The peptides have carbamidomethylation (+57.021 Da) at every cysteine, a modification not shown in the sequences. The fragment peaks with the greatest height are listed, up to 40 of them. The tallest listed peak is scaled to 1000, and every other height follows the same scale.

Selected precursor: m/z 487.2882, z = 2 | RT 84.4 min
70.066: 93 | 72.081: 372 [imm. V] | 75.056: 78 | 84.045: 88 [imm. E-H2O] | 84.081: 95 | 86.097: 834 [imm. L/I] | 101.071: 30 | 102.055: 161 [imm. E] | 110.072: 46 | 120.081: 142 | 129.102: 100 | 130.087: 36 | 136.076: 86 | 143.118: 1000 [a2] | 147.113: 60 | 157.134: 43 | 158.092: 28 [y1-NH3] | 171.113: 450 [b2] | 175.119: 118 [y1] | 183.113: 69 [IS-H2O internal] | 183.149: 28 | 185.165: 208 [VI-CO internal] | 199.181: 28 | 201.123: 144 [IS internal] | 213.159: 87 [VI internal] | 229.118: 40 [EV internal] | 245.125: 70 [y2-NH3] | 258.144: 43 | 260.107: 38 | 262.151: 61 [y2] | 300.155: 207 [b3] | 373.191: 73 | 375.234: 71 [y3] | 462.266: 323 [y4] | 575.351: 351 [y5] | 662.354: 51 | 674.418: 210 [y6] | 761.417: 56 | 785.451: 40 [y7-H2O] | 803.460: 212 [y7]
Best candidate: GIEVISLSR
Confidence: confident
Other contenders: nothing close
Explained intensity: 82%
Bonds covered: 7 of 8
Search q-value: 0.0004
Precursor neutral mass: 972.562 Da
Order not shown by the fragments: G1-I2

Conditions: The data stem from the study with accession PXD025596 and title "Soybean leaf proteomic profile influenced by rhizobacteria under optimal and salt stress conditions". The biological source of the sample is Glycine max. Recorded for this sample: material: leaf; setting: growth chamber, vermiculite; time: 28 days after planting. The proteins had been digested by trypsin. Mass spectrometer: Q Exactive HF.